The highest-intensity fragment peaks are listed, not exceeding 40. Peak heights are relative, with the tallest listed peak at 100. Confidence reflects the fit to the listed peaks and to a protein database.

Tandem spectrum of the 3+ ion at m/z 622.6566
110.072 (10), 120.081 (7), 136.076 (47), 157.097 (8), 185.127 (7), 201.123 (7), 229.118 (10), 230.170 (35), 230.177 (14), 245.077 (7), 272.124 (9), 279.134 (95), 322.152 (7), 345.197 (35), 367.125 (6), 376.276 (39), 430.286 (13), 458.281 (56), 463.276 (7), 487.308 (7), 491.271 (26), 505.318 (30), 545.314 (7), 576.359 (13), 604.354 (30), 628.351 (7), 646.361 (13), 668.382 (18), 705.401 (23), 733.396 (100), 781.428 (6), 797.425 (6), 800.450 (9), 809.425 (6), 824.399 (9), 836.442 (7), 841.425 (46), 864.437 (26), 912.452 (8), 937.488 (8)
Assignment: [+229.1629]-DLPNGDIDEYEK[+229.1629]
Match confidence: high, 99%
PTMs: a TMT 6/10/11-plex tag on the N-terminus and a TMT 6/10/11-plex tag on K12
Formula: C76[13C]8H130N16[15N]2O29
Matched intensity: 43%
Cleavages seen: 8 of 11
From protein: ATP-dependent RNA helicase DDX50 (DDX50, Q9BQ39)
Protein positions: 95-106
Protein's organism: Homo sapiens
Observed mass: 1864.948 Da
Peak identities:
immonium Y: 136.076
whole tag: 230.170
b1: 345.197
y1: 376.276
a2: 430.286
b2: 458.281
y2-H2O: 487.308
y2: 505.318
y3: 668.382
y4: 797.425
b6-NH3: 824.399
b6: 841.425
y5: 912.452
b7-NH3: 937.488

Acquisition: Sample source (organism): Homo sapiens. Conditions of this sample: run type: fraction series; material: cells; fraction: 2. Digestion of the proteins employed trypsin. These are HCD spectra acquired on Q Exactive HF.